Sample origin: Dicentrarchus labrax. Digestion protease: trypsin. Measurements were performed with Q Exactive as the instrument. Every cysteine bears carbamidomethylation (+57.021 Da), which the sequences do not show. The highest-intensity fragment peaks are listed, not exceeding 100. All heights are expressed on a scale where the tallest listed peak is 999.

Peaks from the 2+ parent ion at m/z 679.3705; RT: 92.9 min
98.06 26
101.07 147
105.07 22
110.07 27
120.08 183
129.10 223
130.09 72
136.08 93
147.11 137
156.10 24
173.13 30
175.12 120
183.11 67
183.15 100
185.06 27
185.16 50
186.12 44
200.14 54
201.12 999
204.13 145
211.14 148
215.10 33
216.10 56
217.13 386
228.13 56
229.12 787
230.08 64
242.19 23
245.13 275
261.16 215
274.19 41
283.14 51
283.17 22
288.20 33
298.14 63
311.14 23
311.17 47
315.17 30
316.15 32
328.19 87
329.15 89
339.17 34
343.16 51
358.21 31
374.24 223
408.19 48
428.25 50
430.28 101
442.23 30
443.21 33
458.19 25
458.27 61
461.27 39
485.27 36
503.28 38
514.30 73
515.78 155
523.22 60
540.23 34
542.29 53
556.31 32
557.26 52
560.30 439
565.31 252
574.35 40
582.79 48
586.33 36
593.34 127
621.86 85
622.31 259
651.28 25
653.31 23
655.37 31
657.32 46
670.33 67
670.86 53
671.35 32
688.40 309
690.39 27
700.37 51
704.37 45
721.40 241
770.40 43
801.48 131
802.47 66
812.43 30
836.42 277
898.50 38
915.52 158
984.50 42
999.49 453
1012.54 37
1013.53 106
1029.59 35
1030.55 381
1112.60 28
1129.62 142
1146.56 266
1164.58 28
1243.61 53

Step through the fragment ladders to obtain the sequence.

Precursor (2+) at m/z 679.3705: neutral mass 1356.726 Da.

Stepping through the y ions from the C-terminus, beginning from water plus a proton (19.018):
y1 147.11: +128.09 = K
y2 204.13: +57.02 = G
y3 261.16: +57.03 = G
y4 374.24: +113.08 = L/I
y5 503.28: +129.04 = E
y6 560.30: +57.02 = G
y7 688.40: +128.10 = K
y8 801.48: +113.08 = L/I
y9 915.52: +114.04 = N
y10 1030.55: +115.03 = D
y11 1129.62: +99.07 = V
From: last y ion; to: whole peptide (MH+); difference: 228.11 = perhaps D + L/I, or E + V (order unknown)

Start at 1.007 (a proton) and follow the b series from the N-terminus:
b2 229.12: +228.11 = perhaps D + L/I, or E + V, or M + P (order unknown)
b3 328.19: +99.07 = V
b4 443.21: +115.02 = D
b5 557.26: +114.05 = N
b6 670.33: +113.07 = L/I
b 984.50: +314.17 = perhaps K + W (order unknown)

What the steps support is <gap 228.11>VDNLKGELGGK; they leave the rest open. Mass does not tell L from I, so L stands for either.

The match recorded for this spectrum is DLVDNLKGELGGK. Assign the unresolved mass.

Gap 228.11 -> DL (228.111)
Its calculated mass is 1356.725 Da, and the precursor gives 1356.726.

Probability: 0.99
Interpreted peaks:
y1: 147.11
y2: 204.13
y3: 261.16
y4: 374.24
y5: 503.28
y6: 560.30
y7: 688.40
y8: 801.48
y9: 915.52
y9 2+: 458.27
y10: 1030.55
y10 2+: 515.78
y11: 1129.62
y11 2+: 565.31
y12 2+: 621.86
b2: 229.12
b3: 328.19
b4: 443.21
b5: 557.26
b6: 670.33
b9: 984.50
y1-H2O: 129.10
y1-NH3: 130.09
y2-H2O: 186.12
y5-H2O: 485.27
y6-H2O: 542.29
y9-NH3: 898.50
y10-H2O: 1012.54
y10-NH3: 1013.53
y11-NH3: 1112.60
y11-H2O 2+: 556.31
b5-NH3: 540.23
b6-NH3: 653.31
a2: 201.12
parent-NH3 2+: 670.86
int(NL-CO): 200.14
int(VD): 215.10
int(NL): 228.13
int(DN): 230.08
int(LK): 242.19
int(KGE): 315.17
int(VDN): 329.15
int(DNL): 343.16
int(LKGE): 428.25
int(LVDN): 442.23
Probably co-isolated: IPFYDQYGVVR/2 at m/z 678.85, with y1 175.12, b2 211.14, y2 274.19, b3 358.21, y4 430.28, y5 593.34, y6 721.40, y7 836.42, y8 999.49, y9 1146.56, y10 1243.61